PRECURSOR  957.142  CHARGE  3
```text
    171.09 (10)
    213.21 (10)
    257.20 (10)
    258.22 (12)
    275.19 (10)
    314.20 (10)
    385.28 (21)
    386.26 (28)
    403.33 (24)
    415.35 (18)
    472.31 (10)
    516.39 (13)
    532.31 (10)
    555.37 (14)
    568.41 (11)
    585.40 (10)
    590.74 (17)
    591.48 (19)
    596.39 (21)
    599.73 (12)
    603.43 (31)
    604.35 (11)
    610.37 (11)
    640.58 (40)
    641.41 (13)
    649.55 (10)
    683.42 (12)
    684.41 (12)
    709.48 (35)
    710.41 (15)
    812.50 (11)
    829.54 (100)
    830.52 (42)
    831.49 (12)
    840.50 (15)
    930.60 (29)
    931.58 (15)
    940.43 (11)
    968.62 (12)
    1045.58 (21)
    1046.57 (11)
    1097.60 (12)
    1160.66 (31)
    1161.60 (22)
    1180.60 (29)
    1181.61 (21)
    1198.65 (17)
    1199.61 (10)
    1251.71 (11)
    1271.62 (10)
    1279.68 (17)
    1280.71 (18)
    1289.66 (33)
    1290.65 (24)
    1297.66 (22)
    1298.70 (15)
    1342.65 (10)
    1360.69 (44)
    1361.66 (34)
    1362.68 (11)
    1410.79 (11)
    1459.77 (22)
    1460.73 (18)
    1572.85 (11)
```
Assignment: VADGGPVIMQETVIVAEDDTPESIQQK
Est. probability: 99%
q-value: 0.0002
Peaks accounted for: 275.19 y2 +QK, 403.33 y3 +Q, 516.39 y4 +I, 603.43 y5 +S, 829.54 y7 +PE, 415.35 y7++, 930.60 y8 +T, 1045.58 y9 +D, 1160.66 y10 +D, 1289.66 y11 +E, 1360.69 y12 +A, 1459.77 y13 +V, 1572.85 y14 +I, 171.09 b2 +VA, 596.39 b7, 709.48 b8 +I, 840.50 b9 +M, 968.62 b10 +Q, 1097.60 b11 +E, 1198.65 b12 +T, 1297.66 b13 +V, 649.55 b13++, 1410.79 b14 +I, 257.20 y2-H2O, 385.28 y3-H2O, 386.26 y3-NH3, 585.40 y5-H2O, 1271.62 y11-H2O, 1342.65 y12-H2O, 1180.60 b12-H2O, 1279.68 b13-H2O, 1280.71 b13-NH3, 640.58 b13-H2O++, 568.41 a7, 258.22 a3 or y2-NH3, 812.50 y7-NH3 or a9, 604.35 y5 M+1, 710.41 b8 M+1, 830.52 y7 M+1, 931.58 y8 M+1, 1046.57 y9 M+1, 1161.60 y10 M+1, 1199.61 b12 M+1, 1290.65 y11 M+1, 1298.70 b13 M+1, 1361.66 y12 M+1, 1460.73 y13 M+1

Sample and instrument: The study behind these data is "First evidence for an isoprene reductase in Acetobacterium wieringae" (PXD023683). Pooled cell aggregates bead-beaten, 30 kDa filter washed, FASP with DTT/iodoacetamide and trypsin; nanoLC C18 30 min gradient, Orbitrap Fusion Lumos positive ESI data-dependent acquisition, label-free. Proteins were digested with trypsin. How were the spectra acquired? On Orbitrap Fusion Lumos, using HCD. Fragment masses are of low resolution, good to about 0.5 m/z.